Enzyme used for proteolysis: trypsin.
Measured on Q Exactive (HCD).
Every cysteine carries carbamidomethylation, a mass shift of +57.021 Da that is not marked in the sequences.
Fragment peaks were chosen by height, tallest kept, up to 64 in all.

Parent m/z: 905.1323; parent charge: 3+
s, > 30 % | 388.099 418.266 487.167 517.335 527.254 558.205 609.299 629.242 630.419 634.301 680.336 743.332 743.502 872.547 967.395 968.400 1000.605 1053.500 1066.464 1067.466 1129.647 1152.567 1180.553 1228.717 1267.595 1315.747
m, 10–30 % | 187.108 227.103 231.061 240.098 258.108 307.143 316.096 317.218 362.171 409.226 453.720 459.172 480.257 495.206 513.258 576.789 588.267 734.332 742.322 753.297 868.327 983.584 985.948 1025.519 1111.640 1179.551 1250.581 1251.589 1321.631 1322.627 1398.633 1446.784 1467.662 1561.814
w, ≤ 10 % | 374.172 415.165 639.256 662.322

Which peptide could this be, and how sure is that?
ASIHAEAPEFVDMSVEQEILVTGIK
Match probability: 0.99
Lower-ranked matches: none

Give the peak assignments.
317.218 → y3
418.266 → y4
517.335 → y5
630.419 → y6
743.502 → y7
872.547 → y8
1000.605 → y9
1129.647 → y10
1228.717 → y11
1315.747 → y12
1446.784 → y13
1561.814 → y14
480.257 → b5
609.299 → b6
680.336 → b7
453.720 → b9 2+
1053.500 → b10
527.254 → b10 2+
1152.567 → b11
576.789 → b11 2+
1267.595 → b12
634.301 → b12 2+
1398.633 → b13
743.332 → b14 2+
985.948 → b18 2+
983.584 → y9-NH3
1111.640 → y10-H2O
662.322 → b7-H2O
1467.662 → b14-H2O
734.332 → b14-H2O 2+
187.108 → int(SV)
227.103 → int(PE)
240.098 → int(EQ-H2O)
258.108 → int(EQ)
362.171 → int(FVD)
374.172 → int(PEF)
588.267 → int(PEFVD)

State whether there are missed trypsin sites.
Count: 0.

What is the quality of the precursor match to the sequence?
Error +2.6 ppm vs. calculated m/z 905.1300.